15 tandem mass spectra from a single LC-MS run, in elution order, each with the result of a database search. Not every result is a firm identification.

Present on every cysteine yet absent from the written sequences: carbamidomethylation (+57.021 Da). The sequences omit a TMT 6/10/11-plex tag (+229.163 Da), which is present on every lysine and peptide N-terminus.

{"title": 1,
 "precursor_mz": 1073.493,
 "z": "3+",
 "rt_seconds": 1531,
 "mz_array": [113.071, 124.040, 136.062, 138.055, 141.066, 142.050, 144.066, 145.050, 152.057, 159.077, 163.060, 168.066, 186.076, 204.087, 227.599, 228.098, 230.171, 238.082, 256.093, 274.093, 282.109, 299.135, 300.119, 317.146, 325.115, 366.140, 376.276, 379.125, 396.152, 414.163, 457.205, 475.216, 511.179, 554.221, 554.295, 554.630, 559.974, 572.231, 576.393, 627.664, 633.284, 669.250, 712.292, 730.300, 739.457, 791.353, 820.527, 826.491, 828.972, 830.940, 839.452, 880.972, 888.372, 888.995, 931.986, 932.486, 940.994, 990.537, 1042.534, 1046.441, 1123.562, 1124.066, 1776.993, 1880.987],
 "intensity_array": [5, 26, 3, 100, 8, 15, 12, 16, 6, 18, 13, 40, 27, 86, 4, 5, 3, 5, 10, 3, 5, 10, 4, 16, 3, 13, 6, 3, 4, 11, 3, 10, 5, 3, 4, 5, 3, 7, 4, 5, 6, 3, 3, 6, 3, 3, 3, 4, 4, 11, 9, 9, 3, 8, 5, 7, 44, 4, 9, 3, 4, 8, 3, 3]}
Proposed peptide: ENQNHSYSLK carrying about 1541 Da of N-glycan of unsettled composition (90%)
Fragment matches:
  138.06 oxonium HexNAc fragment
  144.07 oxonium HexNAc fragment
  168.07 oxonium HexNAc-2H2O
  186.08 oxonium HexNAc-H2O
  204.09 oxonium HexNAc
  230.17 intact tag
  366.14 oxonium HexHexNAc
  376.28 y1
  559.97 Y0 3+
  576.39 y3
  627.66 Y1 3+
  739.46 y4
  826.49 y5
  839.45 Y0 2+
  940.99 Y1 2+
  1042.53 Y2 2+
  1123.56 Y3 2+
  1124.07 Y3 2+ isotope
  1880.99 Y1

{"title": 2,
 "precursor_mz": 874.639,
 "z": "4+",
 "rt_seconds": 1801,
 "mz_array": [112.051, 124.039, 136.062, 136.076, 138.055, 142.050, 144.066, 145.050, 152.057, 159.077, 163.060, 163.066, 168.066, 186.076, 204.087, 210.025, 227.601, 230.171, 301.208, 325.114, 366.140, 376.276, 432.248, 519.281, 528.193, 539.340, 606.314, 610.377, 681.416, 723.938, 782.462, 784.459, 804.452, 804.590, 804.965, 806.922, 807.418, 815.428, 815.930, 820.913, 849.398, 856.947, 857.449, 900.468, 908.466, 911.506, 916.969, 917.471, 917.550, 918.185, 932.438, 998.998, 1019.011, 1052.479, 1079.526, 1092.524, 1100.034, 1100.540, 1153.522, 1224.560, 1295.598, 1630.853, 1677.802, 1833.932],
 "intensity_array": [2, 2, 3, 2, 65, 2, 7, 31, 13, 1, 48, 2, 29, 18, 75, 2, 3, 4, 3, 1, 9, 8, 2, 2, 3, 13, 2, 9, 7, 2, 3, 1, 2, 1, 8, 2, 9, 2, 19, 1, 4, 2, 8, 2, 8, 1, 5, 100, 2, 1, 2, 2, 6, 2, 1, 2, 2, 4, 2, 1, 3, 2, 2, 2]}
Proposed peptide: AMSSNETAAYK plus an N-glycan near 1865 Da; its composition is open (90%)
Fragment matches:
  136.08 immonium Y
  138.06 oxonium HexNAc fragment
  144.07 oxonium HexNAc fragment
  168.07 oxonium HexNAc-2H2O
  186.08 oxonium HexNAc-H2O
  204.09 oxonium HexNAc
  230.17 intact tag
  301.21 b1
  366.14 oxonium HexHexNAc
  376.28 y1
  432.25 b2
  519.28 b3
  528.19 oxonium Hex2HexNAc
  539.34 y2
  606.31 b4
  610.38 y3
  681.42 y4
  782.46 y5
  815.93 Y0 2+
  849.40 b6
  911.51 y6
  917.47 Y1 2+
  932.44 b7-H2O
  1019.01 Y2 2+
  1092.52 b9
  1100.03 Y3 2+
  1100.54 Y3 2+ isotope
  1630.85 Y0
  1833.93 Y1

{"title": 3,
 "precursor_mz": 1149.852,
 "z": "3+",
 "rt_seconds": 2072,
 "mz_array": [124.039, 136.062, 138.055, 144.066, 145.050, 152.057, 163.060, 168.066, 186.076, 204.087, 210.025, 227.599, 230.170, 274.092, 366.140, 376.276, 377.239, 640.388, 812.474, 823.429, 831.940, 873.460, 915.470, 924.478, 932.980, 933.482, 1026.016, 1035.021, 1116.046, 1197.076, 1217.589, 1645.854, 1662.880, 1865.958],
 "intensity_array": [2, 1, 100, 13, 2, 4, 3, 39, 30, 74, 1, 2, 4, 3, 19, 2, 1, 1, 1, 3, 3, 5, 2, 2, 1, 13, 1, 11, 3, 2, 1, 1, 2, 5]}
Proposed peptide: FNSSGETATYK carrying about 1785 Da of N-glycan of unsettled composition (90%)
Fragment matches:
  138.06 oxonium HexNAc fragment
  144.07 oxonium HexNAc fragment
  168.07 oxonium HexNAc-2H2O
  186.08 oxonium HexNAc-H2O
  204.09 oxonium HexNAc
  230.17 intact tag
  366.14 oxonium HexHexNAc
  376.28 y1
  377.24 b1
  640.39 y3
  812.47 y5
  831.94 Y0 2+
  924.48 y6-NH3
  933.48 Y1 2+
  1035.02 Y2 2+
  1116.05 Y3 2+
  1197.08 Y4 2+
  1662.88 Y0
  1865.96 Y1

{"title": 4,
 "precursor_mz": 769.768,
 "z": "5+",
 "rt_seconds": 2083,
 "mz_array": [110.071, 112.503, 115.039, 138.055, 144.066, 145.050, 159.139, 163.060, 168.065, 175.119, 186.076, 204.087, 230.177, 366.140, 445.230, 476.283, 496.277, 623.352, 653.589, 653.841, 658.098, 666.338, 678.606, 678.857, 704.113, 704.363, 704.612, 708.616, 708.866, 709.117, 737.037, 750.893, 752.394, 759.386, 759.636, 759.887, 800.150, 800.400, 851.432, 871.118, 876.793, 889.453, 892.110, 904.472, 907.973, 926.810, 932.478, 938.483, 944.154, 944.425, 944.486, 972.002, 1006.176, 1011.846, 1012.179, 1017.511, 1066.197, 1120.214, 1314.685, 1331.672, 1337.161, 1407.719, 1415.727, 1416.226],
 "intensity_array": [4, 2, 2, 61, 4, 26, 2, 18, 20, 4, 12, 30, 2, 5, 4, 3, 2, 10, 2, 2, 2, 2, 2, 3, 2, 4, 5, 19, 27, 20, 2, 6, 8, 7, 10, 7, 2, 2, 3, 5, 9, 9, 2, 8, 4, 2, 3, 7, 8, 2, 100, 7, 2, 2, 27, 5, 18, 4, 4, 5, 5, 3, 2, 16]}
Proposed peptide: HENNTKDNSIQHEFSLTR carrying about 1216 Da of N-glycan of unsettled composition (90%)
Fragment matches:
  110.07 immonium H
  138.06 oxonium HexNAc fragment
  144.07 oxonium HexNAc fragment
  168.07 oxonium HexNAc-2H2O
  175.12 y1
  186.08 oxonium HexNAc-H2O
  204.09 oxonium HexNAc
  366.14 oxonium HexHexNAc
  445.23 y7 2+
  476.28 y4
  496.28 b2
  623.35 y5
  666.34 y11 2+
  708.62 Y1 4+
  708.87 Y1 4+ isotope
  709.12 Y1 4+ 2nd isotope
  752.39 y6
  759.39 Y2 4+
  759.64 Y2 4+ isotope
  759.89 Y2 4+ 2nd isotope
  876.79 Y0 3+
  889.45 y7
  944.49 y14-NH3 2+
  1012.18 Y2 3+
  1017.51 y8
  1066.20 Y3 3+
  1120.21 Y4 3+
  1314.69 Y0 2+
  1331.67 y11
  1416.23 Y1 2+

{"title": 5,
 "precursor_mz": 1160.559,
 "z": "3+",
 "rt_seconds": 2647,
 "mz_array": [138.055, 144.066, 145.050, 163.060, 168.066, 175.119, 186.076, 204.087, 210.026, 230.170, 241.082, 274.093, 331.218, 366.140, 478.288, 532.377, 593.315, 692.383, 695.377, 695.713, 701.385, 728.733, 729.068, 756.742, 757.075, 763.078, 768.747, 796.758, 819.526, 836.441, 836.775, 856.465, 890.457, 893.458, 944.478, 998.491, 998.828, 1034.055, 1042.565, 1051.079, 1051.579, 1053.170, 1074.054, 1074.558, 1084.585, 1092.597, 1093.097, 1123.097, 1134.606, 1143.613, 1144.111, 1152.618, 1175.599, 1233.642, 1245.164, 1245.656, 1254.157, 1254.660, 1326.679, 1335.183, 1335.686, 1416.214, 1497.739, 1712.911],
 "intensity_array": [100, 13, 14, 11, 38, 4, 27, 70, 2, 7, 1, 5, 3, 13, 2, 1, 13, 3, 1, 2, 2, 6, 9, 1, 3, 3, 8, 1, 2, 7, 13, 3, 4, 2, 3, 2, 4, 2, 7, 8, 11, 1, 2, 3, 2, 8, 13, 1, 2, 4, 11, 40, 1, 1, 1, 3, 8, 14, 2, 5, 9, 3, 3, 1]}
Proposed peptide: TFDVSNFQNSSIKR plus an N-glycan near 1379 Da; its composition is open (90%)
Fragment matches:
  138.06 oxonium HexNAc fragment
  144.07 oxonium HexNAc fragment
  168.07 oxonium HexNAc-2H2O
  175.12 y1
  186.08 oxonium HexNAc-H2O
  204.09 oxonium HexNAc
  230.17 intact tag
  331.22 b1
  366.14 oxonium HexHexNAc
  478.29 b2
  532.38 y2
  593.32 b3
  692.38 b4
  768.75 Y1 3+
  819.53 y5
  836.44 Y2 3+
  836.78 Y2 3+ isotope
  890.46 Y3 3+
  893.46 b6
  944.48 Y4 3+
  998.49 Y5 3+
  998.83 Y5 3+ isotope
  1051.08 Y0 2+
  1051.58 Y0 2+ isotope
  1152.62 Y1 2+
  1254.16 Y2 2+
  1254.66 Y2 2+ isotope
  1335.18 Y3 2+
  1335.69 Y3 2+ isotope
  1416.21 Y4 2+

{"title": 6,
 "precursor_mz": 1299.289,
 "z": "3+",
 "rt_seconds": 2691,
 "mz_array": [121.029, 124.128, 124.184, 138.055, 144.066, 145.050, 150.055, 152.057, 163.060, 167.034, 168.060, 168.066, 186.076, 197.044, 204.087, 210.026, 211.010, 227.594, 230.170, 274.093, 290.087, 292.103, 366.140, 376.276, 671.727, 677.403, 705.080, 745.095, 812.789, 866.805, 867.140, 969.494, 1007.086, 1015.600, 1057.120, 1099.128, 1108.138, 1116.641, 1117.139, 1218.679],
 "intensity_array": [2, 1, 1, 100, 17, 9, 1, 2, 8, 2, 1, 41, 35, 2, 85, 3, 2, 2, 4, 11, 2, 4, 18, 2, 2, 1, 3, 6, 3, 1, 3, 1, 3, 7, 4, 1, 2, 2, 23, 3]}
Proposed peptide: unidentified

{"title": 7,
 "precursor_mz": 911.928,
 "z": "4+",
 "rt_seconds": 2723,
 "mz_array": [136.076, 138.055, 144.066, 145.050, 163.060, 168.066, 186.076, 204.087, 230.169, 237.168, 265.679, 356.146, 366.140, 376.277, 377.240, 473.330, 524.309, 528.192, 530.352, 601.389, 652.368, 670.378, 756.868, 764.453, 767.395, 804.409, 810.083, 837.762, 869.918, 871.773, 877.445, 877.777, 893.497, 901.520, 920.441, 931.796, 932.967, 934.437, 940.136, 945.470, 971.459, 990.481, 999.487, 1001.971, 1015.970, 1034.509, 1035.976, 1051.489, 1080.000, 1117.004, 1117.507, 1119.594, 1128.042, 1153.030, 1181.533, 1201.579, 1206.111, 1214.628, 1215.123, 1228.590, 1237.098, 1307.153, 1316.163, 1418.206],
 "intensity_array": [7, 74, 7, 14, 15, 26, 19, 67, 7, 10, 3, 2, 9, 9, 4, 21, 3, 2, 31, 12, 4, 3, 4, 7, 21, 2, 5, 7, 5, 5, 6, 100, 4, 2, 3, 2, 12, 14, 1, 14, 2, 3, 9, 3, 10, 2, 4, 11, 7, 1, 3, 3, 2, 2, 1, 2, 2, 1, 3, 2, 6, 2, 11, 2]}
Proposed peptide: no confident match

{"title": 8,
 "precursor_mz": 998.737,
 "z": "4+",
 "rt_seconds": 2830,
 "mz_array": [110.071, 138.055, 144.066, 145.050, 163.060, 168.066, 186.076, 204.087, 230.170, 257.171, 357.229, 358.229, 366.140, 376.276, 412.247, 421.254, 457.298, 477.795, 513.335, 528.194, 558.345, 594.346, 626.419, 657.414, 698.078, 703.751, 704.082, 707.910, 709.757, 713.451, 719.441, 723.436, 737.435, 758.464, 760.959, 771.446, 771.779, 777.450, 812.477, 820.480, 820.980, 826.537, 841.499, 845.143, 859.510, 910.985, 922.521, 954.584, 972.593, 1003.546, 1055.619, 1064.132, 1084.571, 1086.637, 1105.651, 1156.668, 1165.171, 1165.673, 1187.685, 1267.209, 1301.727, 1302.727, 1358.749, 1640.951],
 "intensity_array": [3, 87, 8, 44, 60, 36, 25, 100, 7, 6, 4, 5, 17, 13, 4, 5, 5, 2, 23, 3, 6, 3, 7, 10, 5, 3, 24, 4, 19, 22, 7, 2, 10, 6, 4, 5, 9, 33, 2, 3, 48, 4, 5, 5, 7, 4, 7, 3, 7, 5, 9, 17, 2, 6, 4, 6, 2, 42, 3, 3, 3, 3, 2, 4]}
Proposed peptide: QVTVTTLNTNISIHK plus an N-glycan near 1865 Da; its composition is open (90%)
Fragment matches:
  110.07 immonium H
  138.06 oxonium HexNAc fragment
  144.07 oxonium HexNAc fragment
  168.07 oxonium HexNAc-2H2O
  186.08 oxonium HexNAc-H2O
  204.09 oxonium HexNAc
  230.17 intact tag
  257.17 y2 2+
  357.23 y4 2+
  358.23 b1
  366.14 oxonium HexHexNAc
  376.28 y1
  457.30 b2
  513.34 y2
  528.19 oxonium Hex2HexNAc
  558.35 b3
  626.42 y3
  657.41 b4
  709.76 Y0 3+
  713.45 y4
  758.46 b5
  777.45 Y1 3+
  826.54 y5
  841.50 b6-H2O
  845.14 Y2 3+
  859.51 b6
  954.58 b7-H2O
  972.59 b7
  1064.13 Y0 2+
  1086.64 b8
  1165.67 Y1 2+
  1187.69 b9
  1267.21 Y2 2+
  1301.73 b10
  1302.73 b10 isotope

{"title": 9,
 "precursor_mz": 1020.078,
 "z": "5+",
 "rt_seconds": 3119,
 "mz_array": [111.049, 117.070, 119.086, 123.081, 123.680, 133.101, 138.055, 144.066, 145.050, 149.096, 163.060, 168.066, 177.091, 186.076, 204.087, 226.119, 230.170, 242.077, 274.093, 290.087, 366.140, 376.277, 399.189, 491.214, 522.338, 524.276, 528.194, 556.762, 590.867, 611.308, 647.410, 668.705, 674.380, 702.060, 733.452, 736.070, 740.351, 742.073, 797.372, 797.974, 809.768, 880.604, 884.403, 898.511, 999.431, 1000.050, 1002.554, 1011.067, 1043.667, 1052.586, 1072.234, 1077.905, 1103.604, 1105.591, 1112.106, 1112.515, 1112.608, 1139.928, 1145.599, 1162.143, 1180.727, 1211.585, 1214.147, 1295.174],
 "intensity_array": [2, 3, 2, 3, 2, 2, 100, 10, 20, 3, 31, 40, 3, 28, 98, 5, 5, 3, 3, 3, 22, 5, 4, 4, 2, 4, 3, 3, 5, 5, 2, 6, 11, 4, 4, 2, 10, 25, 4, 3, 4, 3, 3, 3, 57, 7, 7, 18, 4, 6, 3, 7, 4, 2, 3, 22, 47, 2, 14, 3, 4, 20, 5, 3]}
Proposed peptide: MYSEGSDIVPQSN(HexNAc2Hex9)ETALHYFKK (90%)
Bonds covered: 16 of 21
Fragment matches:
  138.06 oxonium HexNAc fragment
  144.07 oxonium HexNAc fragment
  168.07 oxonium HexNAc-2H2O
  186.08 oxonium HexNAc-H2O
  204.09 oxonium HexNAc
  226.12 internal PQ
  230.17 intact tag
  366.14 oxonium HexHexNAc
  376.28 y1
  522.34 y4 2+
  524.28 b2
  528.19 oxonium Hex2HexNAc
  590.87 y5 2+
  611.31 b3
  647.41 y6 2+
  674.38 y13 3+
  733.45 y8 2+
  740.35 b4
  797.37 b5
  797.97 y9 2+
  880.60 y3
  884.40 b6
  898.51 y11 2+
  999.43 b7
  1002.55 y13-NH3 2+
  1011.07 y13 2+
  1043.67 y4
  1077.91 Y0 3+
  1112.52 b8
  1145.60 Y1 3+
  1180.73 y5
  1211.59 b9

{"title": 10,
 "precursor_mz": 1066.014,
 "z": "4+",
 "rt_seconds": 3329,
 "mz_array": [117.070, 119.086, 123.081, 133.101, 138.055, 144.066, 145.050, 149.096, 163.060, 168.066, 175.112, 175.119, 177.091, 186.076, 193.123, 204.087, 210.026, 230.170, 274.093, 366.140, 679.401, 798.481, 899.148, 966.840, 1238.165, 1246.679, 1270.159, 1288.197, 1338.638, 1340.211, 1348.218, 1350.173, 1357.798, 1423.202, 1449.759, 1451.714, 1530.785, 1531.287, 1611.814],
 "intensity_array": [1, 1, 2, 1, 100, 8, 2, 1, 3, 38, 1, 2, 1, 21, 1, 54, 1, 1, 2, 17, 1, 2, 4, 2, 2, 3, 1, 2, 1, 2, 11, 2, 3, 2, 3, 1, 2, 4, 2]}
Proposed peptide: no confident match

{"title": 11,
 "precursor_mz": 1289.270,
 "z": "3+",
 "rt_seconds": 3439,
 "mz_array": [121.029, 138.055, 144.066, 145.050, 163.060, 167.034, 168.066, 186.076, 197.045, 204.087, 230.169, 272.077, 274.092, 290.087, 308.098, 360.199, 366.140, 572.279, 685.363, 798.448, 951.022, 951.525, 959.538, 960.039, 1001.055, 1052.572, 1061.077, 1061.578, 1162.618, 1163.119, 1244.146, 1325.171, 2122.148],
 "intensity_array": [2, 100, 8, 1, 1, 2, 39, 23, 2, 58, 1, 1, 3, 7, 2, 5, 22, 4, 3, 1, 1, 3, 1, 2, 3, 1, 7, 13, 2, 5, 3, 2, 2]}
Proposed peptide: YTGNASALLILPDQGR plus an N-glycan near 1947 Da; its composition is open, taking the precursor as the M+1 isotope peak (90%)
Fragment matches:
  138.06 oxonium HexNAc fragment
  144.07 oxonium HexNAc fragment
  168.07 oxonium HexNAc-2H2O
  186.08 oxonium HexNAc-H2O
  204.09 oxonium HexNAc
  230.17 intact tag
  360.20 y3
  366.14 oxonium HexHexNAc
  572.28 y5
  685.36 y6
  798.45 y7
  959.54 Y0 2+
  960.04 Y0 2+ isotope
  1061.08 Y1 2+
  1061.58 Y1 2+ isotope
  1162.62 Y2 2+
  1163.12 Y2 2+ isotope

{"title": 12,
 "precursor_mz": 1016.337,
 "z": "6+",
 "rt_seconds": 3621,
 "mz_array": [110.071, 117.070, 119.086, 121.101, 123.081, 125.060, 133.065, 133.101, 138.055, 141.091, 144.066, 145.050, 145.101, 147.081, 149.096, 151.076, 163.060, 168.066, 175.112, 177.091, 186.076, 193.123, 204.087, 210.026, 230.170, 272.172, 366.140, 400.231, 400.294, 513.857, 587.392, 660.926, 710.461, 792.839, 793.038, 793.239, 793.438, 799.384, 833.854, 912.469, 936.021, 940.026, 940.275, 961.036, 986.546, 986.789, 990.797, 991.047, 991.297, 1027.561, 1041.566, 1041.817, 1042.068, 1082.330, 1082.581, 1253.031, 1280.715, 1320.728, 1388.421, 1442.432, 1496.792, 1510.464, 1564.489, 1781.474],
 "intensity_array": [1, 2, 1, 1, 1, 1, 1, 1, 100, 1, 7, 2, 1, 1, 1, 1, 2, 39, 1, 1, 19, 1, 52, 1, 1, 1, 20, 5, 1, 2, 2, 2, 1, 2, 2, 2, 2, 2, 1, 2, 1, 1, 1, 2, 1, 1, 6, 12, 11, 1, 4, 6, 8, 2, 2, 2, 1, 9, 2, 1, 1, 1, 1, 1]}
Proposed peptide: KVLINFFVGTDDKNSTQHIIHFDQPR carrying about 2335 Da of N-glycan of unsettled composition, taking the precursor as the M+1 isotope peak (90%)
Fragment matches:
  110.07 immonium H
  138.06 oxonium HexNAc fragment
  144.07 oxonium HexNAc fragment
  168.07 oxonium HexNAc-2H2O
  186.08 oxonium HexNAc-H2O
  204.09 oxonium HexNAc
  230.17 intact tag
  272.17 y2
  366.14 oxonium HexHexNAc
  400.23 y3
  400.29 b3 2+
  513.86 b5 2+
  587.39 b6 2+
  660.93 b7 2+
  710.46 b8 2+
  792.84 Y1 5+
  793.04 Y1 5+ isotope
  793.24 Y1 5+ 2nd isotope
  793.44 Y1 5+ 3rd isotope
  799.38 y6
  912.47 y7
  940.03 Y0 4+
  940.28 Y0 4+ isotope
  990.80 Y1 4+
  991.05 Y1 4+ isotope
  991.30 Y1 4+ 2nd isotope
  1041.57 Y2 4+
  1041.82 Y2 4+ isotope
  1042.07 Y2 4+ 2nd isotope
  1253.03 Y0 3+
  1320.73 Y1 3+
  1388.42 Y2 3+
  1442.43 Y3 3+

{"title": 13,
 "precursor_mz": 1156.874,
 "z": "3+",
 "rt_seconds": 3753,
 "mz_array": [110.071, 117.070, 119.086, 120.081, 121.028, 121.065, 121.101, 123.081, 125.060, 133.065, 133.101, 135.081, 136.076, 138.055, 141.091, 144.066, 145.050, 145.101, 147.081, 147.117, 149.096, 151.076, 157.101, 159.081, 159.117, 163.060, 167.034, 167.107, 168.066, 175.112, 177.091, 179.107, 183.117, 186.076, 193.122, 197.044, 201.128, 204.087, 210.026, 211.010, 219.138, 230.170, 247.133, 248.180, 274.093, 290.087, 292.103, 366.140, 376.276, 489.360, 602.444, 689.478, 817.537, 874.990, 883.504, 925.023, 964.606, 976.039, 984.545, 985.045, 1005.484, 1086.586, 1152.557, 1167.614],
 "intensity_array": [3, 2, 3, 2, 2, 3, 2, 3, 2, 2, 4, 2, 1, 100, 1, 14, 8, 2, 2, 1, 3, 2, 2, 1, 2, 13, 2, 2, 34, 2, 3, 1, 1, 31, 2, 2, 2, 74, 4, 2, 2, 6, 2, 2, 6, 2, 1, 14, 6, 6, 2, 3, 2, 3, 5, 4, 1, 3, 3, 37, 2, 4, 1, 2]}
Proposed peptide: ANNSWFQSILK plus an N-glycan near 1703 Da; its composition is open (90%)
Fragment matches:
  120.08 immonium F
  138.06 oxonium HexNAc fragment
  144.07 oxonium HexNAc fragment
  168.07 oxonium HexNAc-2H2O
  186.08 oxonium HexNAc-H2O
  204.09 oxonium HexNAc
  230.17 intact tag
  366.14 oxonium HexHexNAc
  376.28 y1
  489.36 y2
  602.44 y3
  689.48 y4
  817.54 y5
  883.50 Y0 2+
  964.61 y6
  985.05 Y1 2+
  1086.59 Y2 2+
  1167.61 Y3 2+

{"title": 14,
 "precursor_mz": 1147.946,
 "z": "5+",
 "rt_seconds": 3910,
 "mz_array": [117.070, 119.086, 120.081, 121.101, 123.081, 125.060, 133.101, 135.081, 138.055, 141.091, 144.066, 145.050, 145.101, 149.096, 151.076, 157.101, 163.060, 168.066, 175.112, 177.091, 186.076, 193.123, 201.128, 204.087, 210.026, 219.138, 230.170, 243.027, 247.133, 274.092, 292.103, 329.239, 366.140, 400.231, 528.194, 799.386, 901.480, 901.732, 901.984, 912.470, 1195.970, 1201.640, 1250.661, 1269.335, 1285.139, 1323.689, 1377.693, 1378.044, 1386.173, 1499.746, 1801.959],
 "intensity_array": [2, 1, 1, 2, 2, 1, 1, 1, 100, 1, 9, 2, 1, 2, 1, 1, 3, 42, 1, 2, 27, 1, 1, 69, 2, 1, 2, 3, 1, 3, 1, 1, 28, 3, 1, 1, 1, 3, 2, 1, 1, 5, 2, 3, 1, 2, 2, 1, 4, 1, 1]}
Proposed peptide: unknown

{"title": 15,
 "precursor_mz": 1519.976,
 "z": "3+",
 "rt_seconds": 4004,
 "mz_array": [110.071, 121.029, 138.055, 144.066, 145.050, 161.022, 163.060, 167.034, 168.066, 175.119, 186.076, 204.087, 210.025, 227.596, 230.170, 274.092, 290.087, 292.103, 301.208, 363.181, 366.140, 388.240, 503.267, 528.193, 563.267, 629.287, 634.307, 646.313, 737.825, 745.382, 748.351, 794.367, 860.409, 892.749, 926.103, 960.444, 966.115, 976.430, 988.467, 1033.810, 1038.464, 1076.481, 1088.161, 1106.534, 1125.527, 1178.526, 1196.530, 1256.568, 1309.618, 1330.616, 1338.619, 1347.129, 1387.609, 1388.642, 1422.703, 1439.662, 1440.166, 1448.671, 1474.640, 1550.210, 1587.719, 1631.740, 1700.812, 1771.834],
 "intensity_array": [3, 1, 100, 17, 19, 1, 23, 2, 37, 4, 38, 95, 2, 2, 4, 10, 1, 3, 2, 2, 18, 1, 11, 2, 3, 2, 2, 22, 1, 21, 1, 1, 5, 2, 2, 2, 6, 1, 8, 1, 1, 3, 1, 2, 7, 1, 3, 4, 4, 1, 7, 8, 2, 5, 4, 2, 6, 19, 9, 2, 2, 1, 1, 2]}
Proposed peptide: ASDMNSSALISMMHQDVPWGMR plus an N-glycan near 1865 Da; its composition is open (90%)
Fragment matches:
  110.07 immonium H
  138.06 oxonium HexNAc fragment
  144.07 oxonium HexNAc fragment
  168.07 oxonium HexNAc-2H2O
  175.12 y1
  186.08 oxonium HexNAc-H2O
  204.09 oxonium HexNAc
  230.17 intact tag
  301.21 b1
  363.18 y3
  366.14 oxonium HexHexNAc
  388.24 b2
  503.27 b3
  528.19 oxonium Hex2HexNAc
  563.27 y9 2+
  629.29 y5-NH3
  634.31 b4
  646.31 y5
  737.83 y12 2+
  745.38 y6
  748.35 b5
  794.37 y13 2+
  860.41 y7
  966.12 Y1 3+
  976.43 b8-NH3
  988.47 y8
  1033.81 Y2 3+
  1106.53 b9
  1125.53 y9
  1256.57 y10
  1347.13 Y0 2+
  1387.61 y11
  1448.67 Y1 2+
  1474.64 y12
  1550.21 Y2 2+
  1587.72 y13
  1700.81 y14
  1771.83 y15

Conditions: The sample derives from Mus musculus. This study builds a tissue-resolved N-glycoproteome and proteome atlas of adult male and female C57BL/6N mice across 19 tissues to find sex-linked glycosylation differences. For each tissue, digests from five male and five female mice plus a pooled reference were TMT11plex-labelled, then analysed as HILIC-enriched glycopeptide and unenriched peptide fractions. The protease used was trypsin. Precursors were fragmented using HCD; instrument: Orbitrap Exploris 240.